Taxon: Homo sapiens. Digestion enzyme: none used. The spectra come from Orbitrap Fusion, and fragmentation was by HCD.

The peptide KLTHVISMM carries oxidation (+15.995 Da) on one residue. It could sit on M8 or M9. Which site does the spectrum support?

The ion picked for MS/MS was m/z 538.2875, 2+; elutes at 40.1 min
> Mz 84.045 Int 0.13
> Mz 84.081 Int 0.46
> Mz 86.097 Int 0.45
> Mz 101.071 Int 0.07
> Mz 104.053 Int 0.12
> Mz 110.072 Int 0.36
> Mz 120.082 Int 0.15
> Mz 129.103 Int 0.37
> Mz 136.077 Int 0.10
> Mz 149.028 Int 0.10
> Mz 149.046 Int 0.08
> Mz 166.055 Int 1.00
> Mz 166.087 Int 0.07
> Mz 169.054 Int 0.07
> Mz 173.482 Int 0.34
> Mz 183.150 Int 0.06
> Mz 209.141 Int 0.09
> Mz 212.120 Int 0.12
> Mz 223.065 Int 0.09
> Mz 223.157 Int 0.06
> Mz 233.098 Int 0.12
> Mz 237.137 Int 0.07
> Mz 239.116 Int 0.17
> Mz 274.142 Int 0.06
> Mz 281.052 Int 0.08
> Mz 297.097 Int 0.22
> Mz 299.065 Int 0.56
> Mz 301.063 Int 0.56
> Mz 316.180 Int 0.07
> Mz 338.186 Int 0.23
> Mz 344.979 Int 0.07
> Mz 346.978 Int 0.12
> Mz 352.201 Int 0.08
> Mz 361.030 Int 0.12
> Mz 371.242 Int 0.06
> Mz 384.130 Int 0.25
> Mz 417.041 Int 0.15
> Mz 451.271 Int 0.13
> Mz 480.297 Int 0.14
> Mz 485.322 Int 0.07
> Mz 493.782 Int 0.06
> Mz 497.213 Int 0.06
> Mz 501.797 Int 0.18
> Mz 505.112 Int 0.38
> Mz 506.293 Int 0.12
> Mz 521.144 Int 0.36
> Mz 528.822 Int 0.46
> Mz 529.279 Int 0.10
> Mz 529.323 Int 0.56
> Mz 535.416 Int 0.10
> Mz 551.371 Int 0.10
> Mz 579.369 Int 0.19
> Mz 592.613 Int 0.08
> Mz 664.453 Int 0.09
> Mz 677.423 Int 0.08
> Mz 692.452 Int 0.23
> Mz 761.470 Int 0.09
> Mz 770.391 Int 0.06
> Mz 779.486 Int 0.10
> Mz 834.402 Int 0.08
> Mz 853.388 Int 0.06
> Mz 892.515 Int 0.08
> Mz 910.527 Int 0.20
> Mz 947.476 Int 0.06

Localization to M9 is in line with y(1)+ at 166.055 and b(8)+ at 910.527; localization to M8 is not. The modification is on M9: KLTHVISMM[+15.9949].

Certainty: 0.99
Marked peaks: 166.055 (y(1)+) | 84.081 (imm(K-NH3)) | 86.097 (imm(L/I)) | 110.072 (imm(H)) | 384.130 (y(3)+) | 692.452 (b(6)+) | 338.186 (int(THV)) | 297.097 (y(2)+) | 910.527 (b(8)+) | 579.369 (b(5)+) | 480.297 (b(4)+) | 451.271 (int(LTHV)) | 506.293 (parent-CH4SO++) | 233.098 (y(2)-CH4SO+) | 104.053 (imm(M)) | 551.371 (a(5)+) | 779.486 (b(7)+) | 761.470 (b(7)-H2O+) | 664.453 (a(6)+) | 352.201 (int(LTH)) | 892.515 (b(8)-H2O+) | 947.476 (y(8)+) | 497.213 (y(4)+) | 770.391 (y(7)-CH4SO+)